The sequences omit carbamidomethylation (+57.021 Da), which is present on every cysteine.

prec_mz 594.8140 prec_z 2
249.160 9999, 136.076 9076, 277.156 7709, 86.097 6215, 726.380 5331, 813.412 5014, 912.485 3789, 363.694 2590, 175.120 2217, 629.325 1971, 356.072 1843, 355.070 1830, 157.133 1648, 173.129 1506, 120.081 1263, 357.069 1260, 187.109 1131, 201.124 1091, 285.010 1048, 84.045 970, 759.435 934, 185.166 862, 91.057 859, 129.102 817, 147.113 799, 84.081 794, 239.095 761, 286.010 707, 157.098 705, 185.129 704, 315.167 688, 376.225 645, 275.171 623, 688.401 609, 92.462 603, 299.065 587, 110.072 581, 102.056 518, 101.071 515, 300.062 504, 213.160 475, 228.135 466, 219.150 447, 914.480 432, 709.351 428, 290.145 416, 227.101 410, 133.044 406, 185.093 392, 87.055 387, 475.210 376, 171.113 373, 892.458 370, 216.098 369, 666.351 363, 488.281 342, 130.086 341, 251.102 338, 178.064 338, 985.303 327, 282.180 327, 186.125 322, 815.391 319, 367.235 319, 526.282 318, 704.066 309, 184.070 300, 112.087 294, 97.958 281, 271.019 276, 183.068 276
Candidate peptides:
1. YLVSPPEIDR, 99%
Modified residues: none | Molecular formula: C54H85N13O17 | Theoretical neutral mass: 1187.6186 Da | Error: -4.4 ppm | Intensity explained: 67% | Bonds covered: 6 of 9
Fragment annotation: 249.160 a2, 136.076 Y immonium, 277.156 b2, 86.097 L/I immonium, 726.380 y6, 813.412 y7, 912.485 y8, 363.694 y6(2+), 175.120 y1, 629.325 y5, 187.109 internal-VS, 84.045 E-H2O immonium, 185.166 internal-LV-CO, 157.098 internal-SP-CO, 315.167 y5(2+), 376.225 b3, 102.056 E immonium, 213.160 internal-LV, 709.351 y6-NH3, 290.145 y2, 227.101 internal-PE, 185.093 internal-SP, 112.087 R-NH3 immonium

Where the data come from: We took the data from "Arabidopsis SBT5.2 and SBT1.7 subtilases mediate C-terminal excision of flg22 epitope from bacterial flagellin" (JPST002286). Enzymatic digestion was performed using trypsin. Acquired on Q Exactive with HCD.